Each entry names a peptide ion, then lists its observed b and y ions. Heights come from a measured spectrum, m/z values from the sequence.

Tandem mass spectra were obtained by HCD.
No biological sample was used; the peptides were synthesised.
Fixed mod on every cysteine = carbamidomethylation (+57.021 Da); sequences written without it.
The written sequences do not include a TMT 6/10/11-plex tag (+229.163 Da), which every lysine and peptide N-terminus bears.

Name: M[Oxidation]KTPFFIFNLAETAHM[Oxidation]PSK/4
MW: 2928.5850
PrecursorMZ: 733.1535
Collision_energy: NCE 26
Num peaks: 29
354.20 3 y4++
376.28 19 y1
418.26 6 b3++
422.73 13 y5++
458.25 2 y6++
463.31 12 y2
508.77 3 y7++
540.32 6 b5++
560.36 100 y3
573.29 1 y8++
608.81 2 y9++
613.85 9 b6++
670.40 17 b7++
707.40 16 y4
741.74 13 b15+++
743.93 9 b8++
790.75 13 b16+++
795.91 3 y12++
800.95 27 b9++
844.45 5 y5
851.80 2 y18+++
857.49 15 b10++
893.01 10 b11++
915.49 3 y6
957.53 10 b12++
1008.06 5 b13++
1016.54 4 y7
1043.58 6 b14++
1048.05 2 y16++

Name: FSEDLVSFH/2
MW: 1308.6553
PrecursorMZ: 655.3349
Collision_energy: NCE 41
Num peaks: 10
156.08 62 y1
303.15 6 y2
377.24 7 b1
390.18 4 y3
464.27 5 b2
593.31 8 b3
708.34 100 b4
821.42 34 b5
920.49 11 b6
1007.52 5 b7

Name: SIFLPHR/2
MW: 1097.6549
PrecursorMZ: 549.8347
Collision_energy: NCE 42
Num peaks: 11
175.12 96 y1
312.18 4 y2
317.20 38 b1
409.23 25 y3
430.29 46 b2
522.31 5 y4
577.35 100 b3
669.38 10 y5
690.44 56 b4
782.47 7 y6
787.49 2 b5

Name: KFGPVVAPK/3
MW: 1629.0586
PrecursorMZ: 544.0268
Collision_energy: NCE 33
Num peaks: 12
237.17 2 y2++
367.75 1 b2++
376.28 3 y1
396.26 4 b3++
444.79 2 b4++
473.33 11 y2
494.32 8 b5++
543.86 9 b6++
544.37 100 y3
579.38 8 b7++
643.43 3 y4
1157.74 1 b7

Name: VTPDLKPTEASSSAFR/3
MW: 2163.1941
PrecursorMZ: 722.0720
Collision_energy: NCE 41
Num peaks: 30
175.12 63 y1
322.19 8 y2
329.24 89 b1
393.22 7 y3
430.29 59 b2
480.26 9 y4
556.86 58 b6++
567.29 9 y5
642.37 79 b4
654.32 10 y6
655.91 4 b8++
705.38 13 y11++
720.43 13 b9++
725.36 36 y7
755.45 14 b5
755.95 8 b10++
761.92 40 y12++
799.46 8 b11++
819.44 4 y13++
842.98 4 b12++
854.40 11 y8
867.96 23 y14++
886.50 6 b13++
918.49 9 y15++
955.45 7 y9
1052.50 100 y10
1409.76 3 y11
1522.84 2 y12
1637.87 2 y13
1734.92 2 y14

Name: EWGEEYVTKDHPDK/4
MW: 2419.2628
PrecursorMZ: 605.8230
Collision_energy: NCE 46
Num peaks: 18
294.68 13 y3++
359.21 43 b1
376.28 100 y1
491.30 49 y2
545.29 16 b2
588.36 67 y3
599.35 3 y6++
602.31 34 b3
649.88 5 y7++
699.41 4 y8++
725.41 11 y4
731.36 54 b4
840.44 5 y5
848.44 10 b10++
860.40 56 b5
1023.46 18 b6
1122.53 6 b7
1223.58 3 b8

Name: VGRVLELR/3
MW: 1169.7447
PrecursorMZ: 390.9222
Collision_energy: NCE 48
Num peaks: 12
175.12 100 y1
271.68 49 b3++
288.20 81 y2
321.22 7 b4++
329.24 32 b1
377.76 5 b5++
386.26 26 b2
417.25 17 y3
421.76 4 y7++
442.28 4 b6++
530.33 16 y4
629.40 10 y5

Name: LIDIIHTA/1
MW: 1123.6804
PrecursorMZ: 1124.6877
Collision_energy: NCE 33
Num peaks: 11
328.16 12 y3
343.25 16 b1
456.34 11 b2
554.33 2 y5
571.37 100 b3
669.36 3 y6
684.45 84 b4
782.44 2 y7
797.53 75 b5
934.59 28 b6
1035.64 8 b7

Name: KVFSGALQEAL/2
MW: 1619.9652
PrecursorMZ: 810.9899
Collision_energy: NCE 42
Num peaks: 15
132.10 11 y1
203.14 7 y2
489.31 63 b5++
524.83 100 b6++
581.37 36 b7++
587.43 19 b1
645.40 26 b8++
686.50 8 b2
709.92 5 b9++
833.56 5 b3
920.60 4 b4
977.62 11 b5
1048.66 17 b6
1161.74 6 b7
1289.80 1 b8

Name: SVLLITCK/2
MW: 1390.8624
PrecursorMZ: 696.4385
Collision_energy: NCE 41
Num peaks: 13
317.20 72 b1
376.28 23 y1
416.27 75 b2
529.35 100 b3
536.31 24 y2
637.35 40 y3
642.44 59 b4
750.44 19 y4
755.52 15 b5
856.57 4 b6
863.52 12 y5
976.61 7 y6
1075.67 3 y7

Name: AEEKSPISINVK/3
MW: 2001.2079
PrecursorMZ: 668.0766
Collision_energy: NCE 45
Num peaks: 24
301.21 47 b1
376.28 100 y1
430.25 60 b2
458.78 27 b4++
475.34 41 y2
502.29 48 b5++
550.82 9 b6++
559.29 54 b3
589.39 51 y3
607.36 31 b7++
650.88 27 b8++
702.47 14 y4
707.42 3 b9++
722.47 1 y9++
764.44 9 b10++
789.50 26 y5
902.59 3 y6
916.55 11 b4
999.64 13 y7
1003.58 7 b5
1086.67 5 y8
1100.64 3 b6
1213.72 2 b7
1300.75 2 b8

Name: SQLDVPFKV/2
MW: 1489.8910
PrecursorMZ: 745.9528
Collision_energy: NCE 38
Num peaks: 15
317.20 17 b1
445.26 23 b2
475.34 13 y2
558.34 9 b3
622.41 5 y3
673.37 100 b4
687.41 12 b8++
719.47 76 y4
772.44 40 b5
818.53 26 y5
869.49 2 b6
933.56 9 y6
1016.56 3 b7
1046.64 4 y7
1174.70 2 y8

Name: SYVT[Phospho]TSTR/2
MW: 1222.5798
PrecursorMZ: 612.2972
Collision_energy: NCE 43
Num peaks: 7
175.12 100 y1
276.17 17 y2
317.20 49 b1
363.20 12 y3
464.25 25 y4
480.27 68 b2
579.33 27 b3